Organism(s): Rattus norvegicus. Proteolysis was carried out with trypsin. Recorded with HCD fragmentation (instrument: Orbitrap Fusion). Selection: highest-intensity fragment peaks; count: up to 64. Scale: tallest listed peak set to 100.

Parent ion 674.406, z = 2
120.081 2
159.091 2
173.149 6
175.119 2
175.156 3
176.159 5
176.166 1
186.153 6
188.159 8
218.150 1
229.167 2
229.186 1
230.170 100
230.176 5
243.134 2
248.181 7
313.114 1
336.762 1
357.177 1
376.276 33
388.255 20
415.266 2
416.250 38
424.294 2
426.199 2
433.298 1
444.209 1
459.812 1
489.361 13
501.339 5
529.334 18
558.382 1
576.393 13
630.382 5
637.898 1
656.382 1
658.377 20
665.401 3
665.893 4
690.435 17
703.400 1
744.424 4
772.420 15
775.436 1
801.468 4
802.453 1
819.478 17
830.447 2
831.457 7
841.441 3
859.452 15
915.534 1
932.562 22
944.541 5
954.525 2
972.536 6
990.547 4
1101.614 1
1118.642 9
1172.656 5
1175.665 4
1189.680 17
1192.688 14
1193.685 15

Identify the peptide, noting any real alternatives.
(+229.16)-WLENSLK(+229.16) 0.99

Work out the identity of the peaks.
tag ion at 230.170, b1 at 416.250, y1 at 376.276, y6 at 932.562, b3 at 658.377, a1 at 388.255, b2 at 529.334, y4 at 690.435, y5 at 819.478, b4 at 772.420, b5 at 859.452, y3 at 576.393, y2 at 489.361, a5 at 831.457, b6 at 972.536, a3 at 630.382, a2 at 501.339, a6 at 944.541, prec-NH3^2 at 665.893, y5-H2O at 801.468, a4 at 744.424, b5-H2O at 841.441, prec-H2O^2 at 665.401, b6-H2O at 954.525, immonium W at 159.091, internal LE at 243.134, y5-NH3 at 802.453, y3-H2O at 558.382, y6-NH3 at 915.534, internal LENS at 444.209, internal LEN at 357.177

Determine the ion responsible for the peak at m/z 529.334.
What appears at m/z 529.334 is b2, namely the first 2 residues (WL), charge 1+.